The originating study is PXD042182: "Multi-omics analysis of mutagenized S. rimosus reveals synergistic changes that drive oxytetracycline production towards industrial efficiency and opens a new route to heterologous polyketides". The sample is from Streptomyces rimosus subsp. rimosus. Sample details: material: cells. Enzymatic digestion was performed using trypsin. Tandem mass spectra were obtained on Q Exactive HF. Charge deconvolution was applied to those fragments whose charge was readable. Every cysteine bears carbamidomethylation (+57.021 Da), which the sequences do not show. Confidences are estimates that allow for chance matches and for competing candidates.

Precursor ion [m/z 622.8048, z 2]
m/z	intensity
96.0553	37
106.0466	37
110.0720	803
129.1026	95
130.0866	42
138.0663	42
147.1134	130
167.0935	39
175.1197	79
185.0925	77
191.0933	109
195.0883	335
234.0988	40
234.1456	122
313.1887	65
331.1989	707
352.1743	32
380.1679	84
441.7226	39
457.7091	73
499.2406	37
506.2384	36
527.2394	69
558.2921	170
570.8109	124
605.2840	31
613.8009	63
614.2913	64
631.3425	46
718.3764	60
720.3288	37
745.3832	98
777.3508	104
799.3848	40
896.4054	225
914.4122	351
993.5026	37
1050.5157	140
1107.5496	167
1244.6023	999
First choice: HGGGAFSGKDPSK
Match probability: 99%
Other candidates: none
Elemental formula: C53H81N17O18 | Precursor error: +0.4 ppm | Share of listed intensity explained: 85% | Bonds covered: 10 of 12
Annotation: 1244.60 [prec] | 110.07 [immonium H] | 331.20 [y3] | 914.41 [b10] | 195.09 [b2] | 896.41 [b10-H2O] | 1107.55 [y12] | 1050.52 [y11] | 147.11 [y1] | 234.15 [y2] | 129.10 [y1-H2O] | 380.17 [b5] | 185.09 [internal PS] | 457.71 [b10 2+] | 527.24 [b6] | 313.19 [y3-H2O] | 614.29 [prec-NH3 2+] | 613.80 [prec-H2O 2+] | 718.38 [y7] | 631.34 [y6] | 130.09 [y1-NH3] | 234.10 [b3-H2O] | 799.38 [b9] | 167.09 [a2] | 499.24 [a6] | 993.50 [y10] | 506.24 [b11 2+] | 352.17 [a5]